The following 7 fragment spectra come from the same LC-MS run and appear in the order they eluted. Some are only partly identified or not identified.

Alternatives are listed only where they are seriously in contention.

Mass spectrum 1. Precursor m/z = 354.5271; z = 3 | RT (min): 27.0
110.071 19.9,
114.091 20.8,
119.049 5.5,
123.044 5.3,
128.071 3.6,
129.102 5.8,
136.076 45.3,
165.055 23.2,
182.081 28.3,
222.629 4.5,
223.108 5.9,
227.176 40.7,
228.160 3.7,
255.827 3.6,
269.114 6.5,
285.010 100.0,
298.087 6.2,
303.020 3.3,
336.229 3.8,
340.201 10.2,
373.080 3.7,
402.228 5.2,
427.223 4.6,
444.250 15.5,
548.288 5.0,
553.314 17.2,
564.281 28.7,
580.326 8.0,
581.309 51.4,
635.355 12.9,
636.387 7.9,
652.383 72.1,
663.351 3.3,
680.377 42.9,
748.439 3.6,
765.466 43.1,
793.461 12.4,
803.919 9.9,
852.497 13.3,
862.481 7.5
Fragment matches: imm(H) 110.071 | imm(Y) 136.076 | y1 182.081 | b3^2+ 222.629 | y2 269.114 | b3-NH3 427.223 | b3 444.250 | a4 553.314 | b4-NH3 564.281 | b4 581.309 | a5 652.383 | b5-NH3 663.351 | b5 680.377 | a6 765.466 | b6 793.461 | b7-H2O 862.481
Peptide call: RMRHVISY
Estimated probability: 95%
Also possible: nothing close
Mass error: -0.5 ppm
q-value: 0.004
Measured neutral mass: 1060.559 Da

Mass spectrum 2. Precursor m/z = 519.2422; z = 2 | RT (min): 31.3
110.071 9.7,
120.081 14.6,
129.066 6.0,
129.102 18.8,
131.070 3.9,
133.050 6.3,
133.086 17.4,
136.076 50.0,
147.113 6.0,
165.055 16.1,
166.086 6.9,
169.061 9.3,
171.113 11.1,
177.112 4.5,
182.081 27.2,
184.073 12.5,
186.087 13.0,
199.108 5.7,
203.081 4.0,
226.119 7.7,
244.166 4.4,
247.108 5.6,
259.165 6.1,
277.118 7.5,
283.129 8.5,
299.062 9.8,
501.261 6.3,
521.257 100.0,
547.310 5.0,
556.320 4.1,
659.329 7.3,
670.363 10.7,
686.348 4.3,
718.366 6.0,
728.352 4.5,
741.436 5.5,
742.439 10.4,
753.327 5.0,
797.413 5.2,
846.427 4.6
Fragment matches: -
Peptide call: no reliable match
Measured neutral mass: 1036.470 Da

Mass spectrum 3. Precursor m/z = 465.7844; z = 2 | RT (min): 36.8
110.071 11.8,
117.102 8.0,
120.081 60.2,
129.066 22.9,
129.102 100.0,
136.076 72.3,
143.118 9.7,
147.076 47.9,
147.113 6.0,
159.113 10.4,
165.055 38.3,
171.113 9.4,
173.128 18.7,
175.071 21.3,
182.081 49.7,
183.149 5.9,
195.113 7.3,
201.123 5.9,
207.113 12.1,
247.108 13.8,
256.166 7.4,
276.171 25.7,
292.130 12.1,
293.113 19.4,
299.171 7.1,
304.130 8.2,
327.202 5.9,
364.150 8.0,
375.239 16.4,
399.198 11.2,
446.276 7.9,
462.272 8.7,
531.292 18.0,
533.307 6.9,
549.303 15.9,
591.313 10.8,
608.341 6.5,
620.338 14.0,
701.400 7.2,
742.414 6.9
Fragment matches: -
Peptide call: unknown
Measured neutral mass: 929.554 Da

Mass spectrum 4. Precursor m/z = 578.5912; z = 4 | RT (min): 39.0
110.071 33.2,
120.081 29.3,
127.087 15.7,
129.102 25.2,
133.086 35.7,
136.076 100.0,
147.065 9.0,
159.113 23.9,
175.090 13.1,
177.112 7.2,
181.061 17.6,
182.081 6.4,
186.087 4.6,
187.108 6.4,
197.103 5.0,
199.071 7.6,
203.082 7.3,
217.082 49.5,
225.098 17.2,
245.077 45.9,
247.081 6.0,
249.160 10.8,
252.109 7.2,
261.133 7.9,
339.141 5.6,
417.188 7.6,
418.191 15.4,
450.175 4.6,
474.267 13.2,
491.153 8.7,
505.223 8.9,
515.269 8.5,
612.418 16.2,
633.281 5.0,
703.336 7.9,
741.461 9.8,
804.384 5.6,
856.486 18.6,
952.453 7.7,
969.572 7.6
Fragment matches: -
Peptide call: no confident match
Measured neutral mass: 2310.336 Da

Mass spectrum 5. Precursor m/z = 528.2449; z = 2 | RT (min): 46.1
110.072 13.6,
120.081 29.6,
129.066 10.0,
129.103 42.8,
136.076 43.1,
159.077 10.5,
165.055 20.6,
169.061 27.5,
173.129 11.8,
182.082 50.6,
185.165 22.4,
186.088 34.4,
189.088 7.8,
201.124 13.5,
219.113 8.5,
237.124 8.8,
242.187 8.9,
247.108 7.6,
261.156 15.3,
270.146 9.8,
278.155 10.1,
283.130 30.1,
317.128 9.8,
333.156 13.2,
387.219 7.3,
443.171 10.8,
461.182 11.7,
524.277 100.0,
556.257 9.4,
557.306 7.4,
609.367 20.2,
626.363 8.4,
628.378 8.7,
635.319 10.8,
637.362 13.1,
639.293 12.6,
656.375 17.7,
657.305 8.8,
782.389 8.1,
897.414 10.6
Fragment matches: imm(F) 120.081 | b2 159.077 | y3-H2O 387.219 | y5 635.319 | y6 782.389 | y7 897.414
Peptide call: SADFETVRM
Estimated probability: 70%
Also possible: another sequence or form, 30%
Measured neutral mass: 1054.475 Da

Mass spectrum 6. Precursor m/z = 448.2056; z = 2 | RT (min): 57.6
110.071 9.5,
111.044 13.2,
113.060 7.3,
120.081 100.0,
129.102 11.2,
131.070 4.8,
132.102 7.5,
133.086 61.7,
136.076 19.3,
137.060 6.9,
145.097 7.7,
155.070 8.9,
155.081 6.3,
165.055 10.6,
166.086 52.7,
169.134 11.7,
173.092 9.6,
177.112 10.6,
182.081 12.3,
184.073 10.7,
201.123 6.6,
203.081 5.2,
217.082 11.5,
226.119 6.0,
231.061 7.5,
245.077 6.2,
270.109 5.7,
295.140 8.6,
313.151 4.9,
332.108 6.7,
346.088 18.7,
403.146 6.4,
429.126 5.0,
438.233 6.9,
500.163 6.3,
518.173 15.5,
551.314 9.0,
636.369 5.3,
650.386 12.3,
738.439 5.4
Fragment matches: imm(F) 120.081 | a2 145.097 | b2-H2O 155.081 | y1 166.086 | b2 173.092 | b3-H2O 270.109 | int(TDD) 332.108 | int(DDD) 346.088 | b4 403.146 | b5-H2O 500.163 | b5 518.173
Peptide call: ATDDDIVF
Estimated probability: 85%
Also possible: another sequence or form, 15%
Mass error: -0.5 ppm
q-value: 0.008
Measured neutral mass: 894.397 Da

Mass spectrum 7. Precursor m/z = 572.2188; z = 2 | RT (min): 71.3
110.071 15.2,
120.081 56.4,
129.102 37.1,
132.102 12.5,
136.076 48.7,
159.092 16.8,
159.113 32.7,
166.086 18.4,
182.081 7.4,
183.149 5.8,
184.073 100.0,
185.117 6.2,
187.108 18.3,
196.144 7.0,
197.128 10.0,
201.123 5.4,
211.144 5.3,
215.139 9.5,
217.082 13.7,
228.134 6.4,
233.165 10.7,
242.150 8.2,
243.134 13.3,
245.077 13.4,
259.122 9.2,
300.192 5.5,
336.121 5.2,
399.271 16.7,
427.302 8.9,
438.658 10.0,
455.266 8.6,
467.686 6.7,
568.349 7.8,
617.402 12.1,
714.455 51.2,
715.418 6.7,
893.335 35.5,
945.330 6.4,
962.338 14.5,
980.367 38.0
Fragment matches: -
Peptide call: no reliable match
Measured neutral mass: 1142.423 Da

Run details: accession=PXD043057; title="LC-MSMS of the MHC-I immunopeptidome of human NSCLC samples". The sample derives from Homo sapiens. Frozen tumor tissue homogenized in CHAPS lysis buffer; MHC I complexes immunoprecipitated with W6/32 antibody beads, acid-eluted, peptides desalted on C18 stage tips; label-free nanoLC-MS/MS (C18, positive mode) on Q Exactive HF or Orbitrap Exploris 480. Sample details: material: lung tumor tissue; clinical group: non-small cell lung carcinoma; extract: MHC class I immunoprecipitation (W6/32), eluted peptides. Enzyme field: none; sample not digested.